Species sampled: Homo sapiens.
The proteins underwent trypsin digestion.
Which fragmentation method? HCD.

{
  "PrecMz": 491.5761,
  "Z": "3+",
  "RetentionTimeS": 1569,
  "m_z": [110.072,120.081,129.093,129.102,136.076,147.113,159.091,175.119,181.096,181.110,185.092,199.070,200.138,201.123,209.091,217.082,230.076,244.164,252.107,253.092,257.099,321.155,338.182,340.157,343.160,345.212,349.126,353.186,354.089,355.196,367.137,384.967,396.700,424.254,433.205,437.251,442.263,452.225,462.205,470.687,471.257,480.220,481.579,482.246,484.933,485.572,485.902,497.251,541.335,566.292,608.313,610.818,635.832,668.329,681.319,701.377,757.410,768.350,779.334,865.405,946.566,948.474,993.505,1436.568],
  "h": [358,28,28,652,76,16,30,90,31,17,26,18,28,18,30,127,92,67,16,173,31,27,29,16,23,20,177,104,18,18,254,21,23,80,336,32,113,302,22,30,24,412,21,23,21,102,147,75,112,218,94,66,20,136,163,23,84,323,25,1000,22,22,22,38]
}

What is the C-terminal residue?
Arginine [R].

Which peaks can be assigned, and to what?
* 175.119 = y1
* 338.182 = y2
* 437.251 = y3
* 566.292 = y4
* 681.319 = y5
* 768.350 = y6
* 865.405 = y7
* 433.205 = y7(2+)
* 993.505 = y8
* 497.251 = y8(2+)
* 610.818 = y10(2+)
* 668.329 = y11(2+)
* 253.092 = b2
* 367.137 = b3
* 480.220 = b4
* 608.313 = b5
* 353.186 = b6(2+)
* 396.700 = b7(2+)
* 321.155 = y2-NH3
* 349.126 = b3-H2O
* 462.205 = b4-H2O
* 452.225 = a4
* 485.572 = precursor-H2O(3+)
* 485.902 = precursor-NH3(3+)
* 185.092 = int PS
* 230.076 = int DN
* 343.160 = int DNI
* 471.257 = int DNIK
* 110.072 = H immonium
* 136.076 = Y immonium

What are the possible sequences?
HDNIKPSDEVYR (almost certain)

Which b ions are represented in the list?
b2, b3, b4, b5, b6 and b7.

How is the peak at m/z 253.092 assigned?
The annotation at m/z 253.092 is b2, which stands for the first 2 residues (HD), charge 1+.